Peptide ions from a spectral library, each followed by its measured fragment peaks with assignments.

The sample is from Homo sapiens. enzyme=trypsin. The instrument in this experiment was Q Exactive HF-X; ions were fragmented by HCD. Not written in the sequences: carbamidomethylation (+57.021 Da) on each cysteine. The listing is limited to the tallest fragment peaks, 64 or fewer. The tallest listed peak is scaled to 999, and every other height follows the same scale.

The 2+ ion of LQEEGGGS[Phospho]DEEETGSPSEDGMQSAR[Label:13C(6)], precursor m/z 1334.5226
mass=204.09;height=50
mass=225.12;height=30 [b2-NH3+]
mass=242.15;height=114 [b2+]
mass=252.18;height=52 [y2+]
mass=339.21;height=137 [y3+]
mass=366.14;height=29
mass=371.19;height=64 [b3+]
mass=467.27;height=91 [y4+]
mass=485.17;height=27
mass=500.24;height=31 [b4+]
mass=596.19;height=44
mass=598.31;height=26 [y5+]
mass=614.19;height=39
mass=655.33;height=305 [y6+]
mass=725.23;height=62
mass=743.25;height=49
mass=770.36;height=147 [y7+]
mass=854.28;height=47
mass=855.35;height=46 [b9-H3PO4+]
mass=872.29;height=25
mass=899.40;height=87 [y8+]
mass=966.38;height=28
mass=983.32;height=28
mass=984.39;height=64 [b10-H3PO4+]
mass=986.43;height=63 [y9+]
mass=1035.91;height=32 [y21-H3PO4++]
mass=1065.47;height=47 [y10-H2O+]
mass=1082.48;height=27
mass=1083.48;height=999 [y10+]
mass=1095.44;height=27
mass=1113.43;height=66 [b11-H3PO4+]
mass=1170.52;height=180 [y11+]
mass=1209.53;height=36 [y12-H2O+]
mass=1211.44;height=24
mass=1224.46;height=30
mass=1227.54;height=410 [y12+]
mass=1229.52;height=45
mass=1242.48;height=47 [b12-H3PO4+]
mass=1268.02;height=39
mass=1276.53;height=49
mass=1285.53;height=71 [precursor-H3PO4++]
mass=1310.57;height=37 [y13-H2O+]
mass=1325.52;height=45 [precursor-H2O++]
mass=1328.58;height=366 [y13+]
mass=1343.52;height=31 [b13-H3PO4+]
mass=1439.61;height=48 [y14-H2O+]
mass=1451.56;height=33
mass=1452.54;height=27
mass=1457.63;height=186 [y14+]
mass=1459.61;height=29
mass=1469.56;height=66
mass=1487.58;height=69 [b15-H3PO4+]
mass=1568.65;height=36 [y15-H2O+]
mass=1586.67;height=128 [y15+]
mass=1697.69;height=24 [y16-H2O+]
mass=1715.71;height=66 [y16+]
mass=1830.76;height=38
mass=1899.77;height=23 [y18-H3PO4+]
mass=1956.80;height=47 [y19-H3PO4+]
mass=1957.77;height=36
mass=2013.82;height=45 [y20-H3PO4+]
mass=2070.84;height=82 [y21-H3PO4+]
mass=2199.85;height=23 [y22-H3PO4+]
mass=2328.92;height=23 [y23-H3PO4+]
Estimated probability: 0.99

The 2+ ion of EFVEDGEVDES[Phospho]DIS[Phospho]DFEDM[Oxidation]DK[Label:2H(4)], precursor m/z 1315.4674
mass=229.12;height=216 [internal VE]
mass=248.19;height=130
mass=249.12;height=413 [a2+]
mass=259.11;height=131 [b2-H2O+]
mass=277.12;height=554 [b2+]
mass=300.26;height=400
mass=302.10;height=198 [internal EDG]
mass=330.18;height=182
mass=344.15;height=251 [internal VED]
mass=358.18;height=371 [b3-H2O+]
mass=376.19;height=289 [b3+]
mass=401.17;height=185 [internal VEDG]
mass=413.13;height=163
mass=413.20;height=209 [y3+]
mass=431.14;height=235 [internal EDGE]
mass=520.27;height=123
mass=528.23;height=356 [y4+]
mass=530.21;height=121
mass=602.24;height=126 [b5-H2O+]
mass=604.36;height=254
mass=608.35;height=192
mass=657.27;height=294 [y5+]
mass=659.26;height=145 [b6-H2O+]
mass=677.28;height=152 [b6+]
mass=740.34;height=150 [y6-CH4SO+]
mass=788.31;height=132 [b7-H2O+]
mass=804.33;height=401 [y6+]
mass=806.32;height=214 [b7+]
mass=879.41;height=182
mass=890.38;height=145
mass=905.39;height=167 [b8+]
mass=919.36;height=236 [y7+]
mass=924.39;height=157
mass=988.39;height=334 [y8-H3PO4+]
mass=1021.39;height=125
mass=1037.47;height=132
mass=1086.36;height=237 [y8+]
mass=1092.45;height=150
mass=1101.47;height=298 [y9-H3PO4+]
mass=1152.50;height=120
mass=1216.49;height=155 [y10-H3PO4+]
mass=1221.52;height=112
mass=1253.60;height=160
mass=1267.51;height=114
mass=1268.48;height=145
mass=1271.62;height=999
mass=1285.52;height=189
mass=1383.50;height=218 [y11-H3PO4+]
mass=1396.54;height=125
mass=1414.56;height=303
mass=1465.58;height=117
mass=1466.58;height=119
mass=1494.53;height=128
mass=1511.58;height=118
mass=1512.55;height=158 [y12-H3PO4+]
mass=1529.60;height=510
mass=1564.63;height=139
mass=1627.56;height=323 [y13-H3PO4+]
mass=1628.62;height=413
mass=1726.61;height=188
mass=1814.71;height=143
mass=1815.74;height=116
mass=1912.70;height=127 [y16-H3PO4+]
mass=1929.78;height=118
Estimated probability: 0.99

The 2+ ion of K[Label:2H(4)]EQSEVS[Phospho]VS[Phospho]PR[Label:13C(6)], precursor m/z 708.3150
mass=210.63;height=15
mass=216.16;height=13
mass=244.16;height=87 [b2-H2O+]
mass=258.11;height=12
mass=261.16;height=15 [y2-NH3+]
mass=262.17;height=31 [b2+]
mass=277.19;height=19
mass=278.19;height=385 [y2+]
mass=327.13;height=13
mass=347.21;height=34 [y3-H3PO4+]
mass=355.19;height=15
mass=372.22;height=21 [b3-H2O+]
mass=390.23;height=22 [b3+]
mass=445.19;height=51 [y3+]
mass=446.28;height=59 [y4-H3PO4+]
mass=470.75;height=17
mass=471.25;height=14
mass=477.26;height=11 [b4+]
mass=515.30;height=35
mass=519.74;height=13
mass=588.30;height=14 [b5-H2O+]
mass=592.32;height=15
mass=601.33;height=82
mass=601.83;height=136
mass=606.30;height=27 [b5+]
mass=609.84;height=149
mass=610.34;height=999
mass=613.28;height=39 [y5-H3PO4+]
mass=614.37;height=48
mass=618.84;height=14
mass=619.34;height=101
mass=641.31;height=15
mass=641.80;height=13
mass=649.82;height=12
mass=650.32;height=49
mass=651.31;height=16
mass=658.83;height=115
mass=659.33;height=500 [precursor-H3PO4++]
mass=660.31;height=22
mass=668.33;height=21
mass=705.38;height=34 [b6+]
mass=711.26;height=19 [y5+]
mass=712.35;height=36 [y6-H3PO4+]
mass=743.42;height=31
mass=774.39;height=23 [b7-H3PO4+]
mass=830.45;height=83
mass=841.39;height=12 [y7-H3PO4+]
mass=873.46;height=24 [b8-H3PO4+]
mass=928.42;height=56 [y8-H3PO4+]
mass=940.50;height=18
mass=941.48;height=52
mass=942.49;height=139
mass=958.51;height=73
mass=1038.46;height=13
mass=1039.46;height=55
mass=1053.54;height=16
mass=1056.50;height=16
mass=1069.54;height=14
mass=1070.52;height=14
mass=1087.55;height=97
mass=1115.54;height=18
mass=1122.55;height=16
mass=1167.52;height=31
mass=1185.54;height=31 [y10-H3PO4+]
Estimated probability: 0.99

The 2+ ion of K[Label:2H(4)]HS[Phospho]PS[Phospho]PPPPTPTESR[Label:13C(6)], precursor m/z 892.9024
mass=235.15;height=72
mass=268.17;height=75 [y2+]
mass=270.19;height=134 [b2+]
mass=295.22;height=30
mass=309.20;height=96
mass=318.20;height=47
mass=321.20;height=64
mass=338.20;height=29
mass=339.21;height=207 [b3-H3PO4+]
mass=357.22;height=28
mass=437.18;height=46 [b3+]
mass=471.14;height=37
mass=505.28;height=118
mass=509.38;height=37
mass=523.30;height=43
mass=542.79;height=95 [y10++]
mass=595.31;height=90 [y5+]
mass=602.25;height=44
mass=603.26;height=311 [b5-H3PO4+]
mass=625.83;height=36 [y12-H3PO4++]
mass=651.82;height=37
mass=660.34;height=35
mass=709.33;height=33 [y13-H3PO4++]
mass=728.87;height=42
mass=742.86;height=32
mass=745.41;height=51
mass=776.36;height=41
mass=776.51;height=77
mass=777.38;height=30
mass=777.86;height=88 [y14-H3PO4++]
mass=782.85;height=28
mass=785.38;height=25
mass=785.91;height=56
mass=786.40;height=31
mass=791.85;height=32
mass=792.49;height=31
mass=793.40;height=36 [y7+]
mass=794.38;height=494
mass=794.50;height=320
mass=794.93;height=482
mass=795.41;height=353
mass=803.43;height=58
mass=803.93;height=223
mass=812.51;height=25
mass=826.84;height=26 [y14++]
mass=834.40;height=55
mass=834.91;height=136
mass=843.41;height=256
mass=843.92;height=999 [precursor-H3PO4++]
mass=852.92;height=67
mass=856.46;height=34
mass=874.49;height=138
mass=883.89;height=45 [precursor-H2O++]
mass=890.47;height=68 [y8+]
mass=987.52;height=109 [y9+]
mass=1066.57;height=48 [y10-H2O+]
mass=1083.57;height=59
mass=1084.57;height=886 [y10+]
mass=1250.65;height=410 [y12-H3PO4+]
mass=1268.65;height=32
mass=1319.68;height=77
mass=1348.63;height=132 [y12+]
mass=1417.65;height=81 [y13-H3PO4+]
mass=1418.63;height=33
Estimated probability: 0.99